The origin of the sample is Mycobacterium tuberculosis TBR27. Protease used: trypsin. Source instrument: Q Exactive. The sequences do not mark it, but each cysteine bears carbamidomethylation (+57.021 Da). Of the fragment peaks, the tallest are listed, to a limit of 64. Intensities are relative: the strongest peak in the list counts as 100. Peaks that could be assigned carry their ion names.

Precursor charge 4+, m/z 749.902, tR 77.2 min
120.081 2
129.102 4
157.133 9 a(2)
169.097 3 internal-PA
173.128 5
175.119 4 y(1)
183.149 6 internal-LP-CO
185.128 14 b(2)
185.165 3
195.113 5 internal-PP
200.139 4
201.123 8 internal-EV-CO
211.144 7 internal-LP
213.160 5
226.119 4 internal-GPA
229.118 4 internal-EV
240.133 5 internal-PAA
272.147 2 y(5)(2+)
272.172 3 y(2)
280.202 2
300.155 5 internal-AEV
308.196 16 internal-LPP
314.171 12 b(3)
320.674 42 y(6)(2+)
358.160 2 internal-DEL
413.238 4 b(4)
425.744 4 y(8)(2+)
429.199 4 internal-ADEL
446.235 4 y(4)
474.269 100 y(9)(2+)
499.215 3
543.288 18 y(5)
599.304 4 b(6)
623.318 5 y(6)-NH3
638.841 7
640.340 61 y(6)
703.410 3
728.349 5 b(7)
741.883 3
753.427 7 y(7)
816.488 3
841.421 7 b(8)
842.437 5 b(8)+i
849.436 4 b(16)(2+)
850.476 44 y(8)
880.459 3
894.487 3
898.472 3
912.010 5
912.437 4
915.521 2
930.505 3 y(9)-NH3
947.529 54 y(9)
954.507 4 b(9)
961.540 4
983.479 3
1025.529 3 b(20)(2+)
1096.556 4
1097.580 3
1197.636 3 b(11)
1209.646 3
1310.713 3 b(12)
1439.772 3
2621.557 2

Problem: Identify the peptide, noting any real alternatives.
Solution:
  LAEVADELIDKLQSDGPAALPPLPPSSPR, 0.99